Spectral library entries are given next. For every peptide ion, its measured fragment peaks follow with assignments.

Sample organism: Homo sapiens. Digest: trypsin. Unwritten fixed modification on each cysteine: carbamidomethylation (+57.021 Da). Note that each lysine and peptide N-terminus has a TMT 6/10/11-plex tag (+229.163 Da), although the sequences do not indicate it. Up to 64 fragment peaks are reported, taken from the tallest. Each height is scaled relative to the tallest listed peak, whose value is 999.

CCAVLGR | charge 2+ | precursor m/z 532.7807
100.05	117	?
102.06	40	?
110.07	288	?
112.09	224	immonium R-NH3
115.09	112	?
116.02	75	?
116.07	183	?
133.04	74	immonium C(cam)
136.08	33	?
157.11	51	y1-H2O+
158.09	412	y1-NH3+
167.09	47	?
172.11	64	?
173.15	49	?
175.12	931	y1+
176.16	61	?
186.15	55	?
188.16	74	?
198.09	29	?
215.11	239	y2-NH3+
230.17	804	whole tag
232.08	145	int. CA
232.14	198	y2+
248.18	52	?
265.63	51	?
317.20	33	?
317.28	34	?
328.20	157	y3-NH3+
331.14	247	int. CAV
342.93	36	?
342.98	30	?
345.22	122	y3+
362.21	157	a1+
376.28	62	?
390.20	210	b1+
392.11	128	?
407.23	63	?
444.29	126	y4+
446.25	41	?
459.22	68	?
500.83	40	?
515.33	117	y5+
522.23	54	a2+
550.23	405	b2+
593.27	284	a3+
621.27	999	b3+
675.36	214	y6+
692.34	234	a4+
720.23	54	?
720.34	865	b4+
805.60	38	?
833.42	161	b5+
835.38	119	?
889.41	46	?
890.42	148	?
892.42	45	?
906.41	273	?
995.71	39	?
Est. probability: 99%

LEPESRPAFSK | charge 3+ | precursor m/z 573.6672
102.06	26	immonium E
110.07	357	?
112.09	65	immonium R-NH3
115.09	61	?
119.05	65	?
120.08	104	immonium F
123.04	36	?
133.04	62	?
136.08	277	?
141.10	33	?
165.05	183	?
169.10	95	?
173.15	34	?
175.12	58	?
176.16	58	?
182.08	229	?
186.15	32	?
188.16	47	?
199.11	55	?
218.06	83	?
227.12	50	?
230.17	761	whole tag
248.18	999	?
274.17	56	?
281.15	56	?
288.17	84	?
289.21	57	?
301.21	115	?
315.26	119	a1+
343.25	224	b1+
354.18	28	?
376.28	109	y1+
388.24	28	?
410.27	84	?
438.27	403	?
444.30	76	a2+
453.21	32	?
459.28	29	y6-NH3++
463.31	164	y2+
472.30	530	b2+
547.33	30	?
569.35	31	b3+
575.32	154	?
610.38	151	y3+
611.78	29	?
647.35	28	?
670.40	86	a4+
681.41	94	y4+
698.39	157	b4+
701.37	57	?
735.36	60	?
778.47	282	y5+
792.38	150	?
802.45	108	?
924.50	29	b6-NH3+
980.44	27	?
992.56	58	?
1021.60	125	y7+
1063.48	79	?
1090.58	26	?
1247.69	66	y9+
1403.73	33	?
1409.75	34	?
1561.87	125	?
Est. probability: 99%